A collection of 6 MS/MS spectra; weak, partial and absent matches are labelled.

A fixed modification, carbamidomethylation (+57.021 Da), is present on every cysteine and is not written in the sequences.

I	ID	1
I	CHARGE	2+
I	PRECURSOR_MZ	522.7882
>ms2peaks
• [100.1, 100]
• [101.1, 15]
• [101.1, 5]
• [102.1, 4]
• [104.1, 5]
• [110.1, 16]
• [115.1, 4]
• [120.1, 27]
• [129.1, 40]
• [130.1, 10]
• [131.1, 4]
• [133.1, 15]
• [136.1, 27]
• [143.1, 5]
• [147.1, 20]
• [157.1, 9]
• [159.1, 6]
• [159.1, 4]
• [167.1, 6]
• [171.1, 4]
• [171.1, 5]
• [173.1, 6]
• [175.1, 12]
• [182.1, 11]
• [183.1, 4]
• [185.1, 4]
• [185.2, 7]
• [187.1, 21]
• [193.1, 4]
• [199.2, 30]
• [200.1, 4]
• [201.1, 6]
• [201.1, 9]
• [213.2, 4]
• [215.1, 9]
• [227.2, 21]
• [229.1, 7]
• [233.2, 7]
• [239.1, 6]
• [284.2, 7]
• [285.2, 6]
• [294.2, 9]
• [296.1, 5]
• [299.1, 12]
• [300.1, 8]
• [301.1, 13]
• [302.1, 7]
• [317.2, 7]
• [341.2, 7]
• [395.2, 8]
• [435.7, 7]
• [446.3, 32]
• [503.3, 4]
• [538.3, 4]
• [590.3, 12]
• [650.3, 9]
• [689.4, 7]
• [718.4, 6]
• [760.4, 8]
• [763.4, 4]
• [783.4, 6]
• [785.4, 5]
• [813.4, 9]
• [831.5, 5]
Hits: unknown
Measured neutral mass: 1043.562 Da

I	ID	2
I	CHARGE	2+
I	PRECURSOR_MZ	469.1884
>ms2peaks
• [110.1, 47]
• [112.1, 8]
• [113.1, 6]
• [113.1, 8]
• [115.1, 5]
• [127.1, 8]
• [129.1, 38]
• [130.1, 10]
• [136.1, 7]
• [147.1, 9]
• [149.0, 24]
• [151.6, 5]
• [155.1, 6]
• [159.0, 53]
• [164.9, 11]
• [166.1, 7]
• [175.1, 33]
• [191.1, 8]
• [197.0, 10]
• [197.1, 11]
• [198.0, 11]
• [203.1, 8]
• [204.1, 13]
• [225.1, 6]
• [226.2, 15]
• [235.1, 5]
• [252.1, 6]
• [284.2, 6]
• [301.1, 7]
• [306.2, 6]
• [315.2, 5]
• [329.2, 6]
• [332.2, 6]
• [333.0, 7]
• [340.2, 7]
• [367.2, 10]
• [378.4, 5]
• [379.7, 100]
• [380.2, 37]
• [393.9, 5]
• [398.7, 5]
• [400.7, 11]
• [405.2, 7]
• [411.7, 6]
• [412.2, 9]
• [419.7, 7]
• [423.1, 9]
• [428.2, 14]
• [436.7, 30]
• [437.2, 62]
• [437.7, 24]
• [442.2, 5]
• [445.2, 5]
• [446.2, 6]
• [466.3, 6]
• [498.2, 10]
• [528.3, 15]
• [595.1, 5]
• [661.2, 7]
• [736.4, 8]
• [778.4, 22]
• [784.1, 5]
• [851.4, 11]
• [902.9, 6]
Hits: none found
Measured neutral mass: 936.362 Da

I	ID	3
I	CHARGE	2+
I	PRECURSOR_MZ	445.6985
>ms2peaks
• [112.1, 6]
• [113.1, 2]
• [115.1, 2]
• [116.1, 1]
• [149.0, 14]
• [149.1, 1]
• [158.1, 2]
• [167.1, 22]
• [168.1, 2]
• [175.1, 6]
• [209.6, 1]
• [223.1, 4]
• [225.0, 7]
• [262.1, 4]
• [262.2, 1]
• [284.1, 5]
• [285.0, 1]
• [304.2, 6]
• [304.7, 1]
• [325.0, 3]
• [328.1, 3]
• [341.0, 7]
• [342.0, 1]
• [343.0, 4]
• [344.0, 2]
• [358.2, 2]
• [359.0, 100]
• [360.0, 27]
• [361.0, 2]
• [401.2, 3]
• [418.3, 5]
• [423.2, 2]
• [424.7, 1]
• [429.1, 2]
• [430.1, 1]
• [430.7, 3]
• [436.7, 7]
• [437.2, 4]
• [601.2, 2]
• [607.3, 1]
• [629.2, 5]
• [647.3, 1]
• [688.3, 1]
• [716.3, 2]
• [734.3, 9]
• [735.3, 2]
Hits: no peptide assigned
Measured neutral mass: 889.382 Da

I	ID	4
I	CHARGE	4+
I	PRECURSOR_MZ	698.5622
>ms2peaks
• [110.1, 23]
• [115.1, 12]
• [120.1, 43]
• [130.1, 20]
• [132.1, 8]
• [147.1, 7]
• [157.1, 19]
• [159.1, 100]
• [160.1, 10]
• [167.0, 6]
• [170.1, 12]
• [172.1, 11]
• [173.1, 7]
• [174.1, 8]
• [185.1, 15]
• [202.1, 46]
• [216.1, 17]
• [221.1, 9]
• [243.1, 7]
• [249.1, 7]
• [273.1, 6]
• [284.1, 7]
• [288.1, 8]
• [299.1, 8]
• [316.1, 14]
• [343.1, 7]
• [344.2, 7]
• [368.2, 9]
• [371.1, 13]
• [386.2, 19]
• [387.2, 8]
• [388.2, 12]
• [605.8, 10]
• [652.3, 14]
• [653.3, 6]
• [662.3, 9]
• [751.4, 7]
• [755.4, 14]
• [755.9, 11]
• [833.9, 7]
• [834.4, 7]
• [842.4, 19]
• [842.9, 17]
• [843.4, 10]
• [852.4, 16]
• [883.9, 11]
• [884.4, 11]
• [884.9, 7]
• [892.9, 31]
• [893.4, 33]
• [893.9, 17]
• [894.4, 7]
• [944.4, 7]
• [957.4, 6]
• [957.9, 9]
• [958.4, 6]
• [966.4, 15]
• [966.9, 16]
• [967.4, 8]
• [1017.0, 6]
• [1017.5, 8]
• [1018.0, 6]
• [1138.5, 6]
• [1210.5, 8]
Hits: unidentified
Measured neutral mass: 2790.220 Da

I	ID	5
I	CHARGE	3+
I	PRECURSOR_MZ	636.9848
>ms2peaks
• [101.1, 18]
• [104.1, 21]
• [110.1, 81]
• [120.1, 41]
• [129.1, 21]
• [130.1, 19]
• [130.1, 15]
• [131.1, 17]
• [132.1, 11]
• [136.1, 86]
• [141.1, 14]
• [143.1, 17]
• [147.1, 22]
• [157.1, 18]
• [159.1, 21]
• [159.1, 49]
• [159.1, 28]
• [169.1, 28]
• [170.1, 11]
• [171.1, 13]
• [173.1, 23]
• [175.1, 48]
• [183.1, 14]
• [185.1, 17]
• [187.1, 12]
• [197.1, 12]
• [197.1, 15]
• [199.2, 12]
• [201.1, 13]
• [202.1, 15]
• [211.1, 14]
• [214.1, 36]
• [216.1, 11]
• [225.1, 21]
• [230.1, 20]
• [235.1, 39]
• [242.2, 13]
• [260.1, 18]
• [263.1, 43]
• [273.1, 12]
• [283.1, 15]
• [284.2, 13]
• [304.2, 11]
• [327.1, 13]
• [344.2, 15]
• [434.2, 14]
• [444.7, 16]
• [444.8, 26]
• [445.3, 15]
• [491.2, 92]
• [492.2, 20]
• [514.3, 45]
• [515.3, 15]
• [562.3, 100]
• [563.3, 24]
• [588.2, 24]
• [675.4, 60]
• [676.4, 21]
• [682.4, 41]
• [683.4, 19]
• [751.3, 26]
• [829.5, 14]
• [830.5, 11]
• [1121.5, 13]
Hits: not identified
Measured neutral mass: 1907.933 Da

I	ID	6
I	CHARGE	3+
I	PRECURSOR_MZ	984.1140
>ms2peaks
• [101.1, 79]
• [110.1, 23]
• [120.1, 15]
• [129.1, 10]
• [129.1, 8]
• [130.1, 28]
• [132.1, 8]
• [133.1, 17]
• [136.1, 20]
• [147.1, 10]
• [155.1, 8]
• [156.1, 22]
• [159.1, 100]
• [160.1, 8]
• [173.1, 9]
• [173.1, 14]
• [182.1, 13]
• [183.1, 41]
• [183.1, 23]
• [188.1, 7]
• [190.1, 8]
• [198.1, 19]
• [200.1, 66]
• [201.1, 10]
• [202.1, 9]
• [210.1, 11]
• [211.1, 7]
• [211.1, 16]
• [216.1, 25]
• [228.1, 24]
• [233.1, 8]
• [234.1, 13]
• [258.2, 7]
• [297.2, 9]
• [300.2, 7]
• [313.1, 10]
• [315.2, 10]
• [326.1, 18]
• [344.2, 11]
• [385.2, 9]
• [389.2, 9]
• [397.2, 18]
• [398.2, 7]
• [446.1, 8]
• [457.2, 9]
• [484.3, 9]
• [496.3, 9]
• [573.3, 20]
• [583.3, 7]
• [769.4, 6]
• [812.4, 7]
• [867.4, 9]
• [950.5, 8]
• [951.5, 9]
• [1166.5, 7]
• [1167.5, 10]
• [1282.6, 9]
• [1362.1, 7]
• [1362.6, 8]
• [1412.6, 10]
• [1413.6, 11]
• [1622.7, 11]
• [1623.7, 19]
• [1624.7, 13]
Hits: not identified
Measured neutral mass: 2949.320 Da

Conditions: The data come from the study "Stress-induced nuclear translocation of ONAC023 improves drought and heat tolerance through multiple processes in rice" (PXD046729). Derived from Oryza sativa. The study asks how the rice NAC transcription factor ONAC023 is moved into the nucleus under drought and heat stress. Anti-FLAG immunoprecipitation followed by mass spectrometry was done on seedlings of a line overexpressing FLAG-tagged ONAC023 and on wild-type seedlings, after drought or heat stress, in two repeats, to find interacting proteins. The sample: strain: Zhonghua 11 (japonica); material: seedlings; extract: anti-FLAG immunoprecipitation, in-gel trypsin digest. Mass spectrometer: LTQ Orbitrap Velos. Fragments were measured at unit resolution, so match them within 0.5 m/z.